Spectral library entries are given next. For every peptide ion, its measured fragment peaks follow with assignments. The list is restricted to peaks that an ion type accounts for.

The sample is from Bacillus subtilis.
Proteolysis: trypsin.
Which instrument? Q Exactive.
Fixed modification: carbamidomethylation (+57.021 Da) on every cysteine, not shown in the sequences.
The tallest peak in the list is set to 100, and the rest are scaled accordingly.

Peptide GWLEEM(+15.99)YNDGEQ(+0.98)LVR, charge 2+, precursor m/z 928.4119
102.055, 4% = imm. E
136.074, 10% = imm. Y
159.090, 10% = imm. W
175.117, 35% = y1
215.137, 5% = internal-LE-CO
216.111, 21% = a2
243.133, 18% = internal-LE
244.107, 100% = b2
274.185, 11% = y2
357.193, 24% = b3
387.272, 12% = y3
516.317, 8% = y4
702.382, 30% = y6
931.453, 37% = y8
1094.504, 40% = y9
1241.543, 24% = y10
1352.585, 4% = y11-H2O
1499.632, 19% = y12
How sure: confident